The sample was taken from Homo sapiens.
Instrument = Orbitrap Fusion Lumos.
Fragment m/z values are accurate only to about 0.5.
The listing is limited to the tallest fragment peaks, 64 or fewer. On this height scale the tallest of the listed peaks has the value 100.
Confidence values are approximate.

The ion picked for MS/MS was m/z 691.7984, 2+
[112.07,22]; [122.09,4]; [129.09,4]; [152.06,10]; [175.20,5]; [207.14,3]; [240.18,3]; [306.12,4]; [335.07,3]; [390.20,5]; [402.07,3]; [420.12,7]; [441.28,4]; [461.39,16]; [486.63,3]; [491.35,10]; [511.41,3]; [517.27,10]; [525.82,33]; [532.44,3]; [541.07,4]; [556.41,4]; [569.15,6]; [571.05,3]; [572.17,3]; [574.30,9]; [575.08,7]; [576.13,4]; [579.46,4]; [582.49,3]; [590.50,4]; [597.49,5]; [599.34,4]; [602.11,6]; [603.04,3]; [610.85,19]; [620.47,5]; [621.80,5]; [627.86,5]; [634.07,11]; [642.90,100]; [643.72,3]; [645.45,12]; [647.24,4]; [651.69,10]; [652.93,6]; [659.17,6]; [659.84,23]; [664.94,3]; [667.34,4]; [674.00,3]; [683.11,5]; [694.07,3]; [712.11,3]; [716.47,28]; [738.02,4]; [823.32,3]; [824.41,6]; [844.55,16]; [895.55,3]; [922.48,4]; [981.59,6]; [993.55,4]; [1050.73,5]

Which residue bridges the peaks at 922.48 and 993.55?
A difference of 71.07 is observed; it matches alanine (A), residue mass 71.04.

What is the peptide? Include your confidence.
1. SM[Oxidation]S[Phospho]HQAAIASQR, 95%

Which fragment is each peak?
p-H3PO4++ (642.90) | y10-H3PO4++ (525.82) | y7 (716.47) | y8 (844.55) | y4 (461.39) | y6 (645.45) | y9++ (491.35) | y5 (574.30) | y9 (981.59) | b5-H3PO4 (569.15) | b8-H3PO4 (824.41) | y10-H3PO4 (1050.73) | y3 (390.20) | y1 (175.20) | b5 (667.34) | y5-H2O (556.41) | b4-H3PO4 (441.28) | y11-H3PO4++ (599.34) | b9 (993.55) | b8 (922.48) | a2 (207.14) | b3 (402.07) | b9-H3PO4 (895.55)

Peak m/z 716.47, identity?
m/z: 716.47 | Ion: y7 | Description: the last 7 residues (AAIASQR), charge 1+

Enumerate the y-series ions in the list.
y1, y3, y4, y5, y6, y7, y8 and y9.